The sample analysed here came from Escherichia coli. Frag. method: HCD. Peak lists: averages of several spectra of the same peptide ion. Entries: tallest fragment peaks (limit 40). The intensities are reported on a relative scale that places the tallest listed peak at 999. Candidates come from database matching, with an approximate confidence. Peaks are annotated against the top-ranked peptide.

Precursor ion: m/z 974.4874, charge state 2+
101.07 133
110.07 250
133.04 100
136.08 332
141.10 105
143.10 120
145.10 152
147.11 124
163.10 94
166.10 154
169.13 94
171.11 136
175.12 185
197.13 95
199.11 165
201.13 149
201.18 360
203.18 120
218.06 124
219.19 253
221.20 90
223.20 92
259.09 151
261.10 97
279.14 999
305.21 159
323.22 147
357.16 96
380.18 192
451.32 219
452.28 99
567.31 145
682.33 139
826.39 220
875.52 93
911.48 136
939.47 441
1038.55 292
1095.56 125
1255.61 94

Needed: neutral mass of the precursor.
The neutral mass is 1946.960 Da, from (m/z − 1.00728) × 2.

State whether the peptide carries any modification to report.
Yes, it is modified: an iTRAQ 8-plex tag on the N-terminus, deamidation on N2 and carbamidomethylation on C9.

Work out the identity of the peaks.
- y2, 279.14
- y3, 380.18
- b1, 452.28
- b2, 567.31
- b3, 682.33
- b5, 826.39
- b6, 939.47
- b7, 1038.55
- b8, 1095.56
- b9, 1255.61
- a6, 911.48
- int. GI, 171.11
- int. TP, 199.11
- int. TV, 201.13
- int. GC[Carbamidomethyl], 218.06
- C(cam) immonium, 133.04
- Y immonium, 136.08
- tag ion, 305.21

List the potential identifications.
[iTRAQ8plex]-FN[Deamidated]DSGIVGC[Carbamidomethyl]LTVTPY (99%)

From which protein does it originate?
4-hydroxy-tetrahydrodipicolinate synthase (dapA, P0A6L2), residues 92 to 106.

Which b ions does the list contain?
b1, b2, b3, b5, b6, b7, b8 and b9.

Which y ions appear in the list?
y2 and y3.